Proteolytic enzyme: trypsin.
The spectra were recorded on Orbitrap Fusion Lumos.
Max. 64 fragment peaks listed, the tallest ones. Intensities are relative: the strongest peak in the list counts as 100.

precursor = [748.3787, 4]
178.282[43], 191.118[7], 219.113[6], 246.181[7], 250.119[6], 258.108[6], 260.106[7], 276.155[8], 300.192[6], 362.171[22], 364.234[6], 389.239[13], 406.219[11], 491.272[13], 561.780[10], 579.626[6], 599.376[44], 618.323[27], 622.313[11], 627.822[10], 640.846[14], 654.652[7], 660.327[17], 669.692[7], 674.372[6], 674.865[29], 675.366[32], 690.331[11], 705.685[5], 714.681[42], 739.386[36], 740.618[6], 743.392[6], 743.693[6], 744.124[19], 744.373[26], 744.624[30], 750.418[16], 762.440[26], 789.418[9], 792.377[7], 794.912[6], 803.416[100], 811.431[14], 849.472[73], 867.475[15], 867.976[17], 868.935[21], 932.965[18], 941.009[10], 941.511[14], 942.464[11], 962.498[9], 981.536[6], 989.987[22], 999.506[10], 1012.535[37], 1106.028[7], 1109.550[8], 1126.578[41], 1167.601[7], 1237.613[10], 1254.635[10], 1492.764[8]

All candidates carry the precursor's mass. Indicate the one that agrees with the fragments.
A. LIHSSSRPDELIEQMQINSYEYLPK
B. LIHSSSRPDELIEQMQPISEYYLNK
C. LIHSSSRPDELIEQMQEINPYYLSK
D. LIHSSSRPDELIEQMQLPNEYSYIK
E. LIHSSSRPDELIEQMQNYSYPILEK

E; LIHSSSRPDELIEQMQNYSYPILEK.

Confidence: very strong
Assigned peaks: {"y2": 276.155, "y3": 389.239, "y5": 599.376, "y5++": 300.192, "y6": 762.440, "y7": 849.472, "y8": 1012.535, "y9": 1126.578, "y10": 1254.635, "y10++": 627.822, "y16++": 999.506, "b3": 364.234, "b10++": 561.780, "b11++": 618.323, "b12++": 674.865, "b13++": 739.386, "b14++": 803.416, "b15++": 868.935, "b15+++": 579.626, "b16++": 932.965, "b16+++": 622.313, "b17++": 989.987, "b17+++": 660.327, "b18+++": 714.681, "b19+++": 743.693, "y9-NH3": 1109.550, "y10-NH3": 1237.613, "b19-H2O++": 1106.028, "precursor-NH3++++": 744.124, "int. EQ": 258.108, "int. QM": 260.106, "b12++ M+1": 675.366, "precursor-NH3++++ M+1": 744.373, "precursor-NH3++++ M+2": 744.624}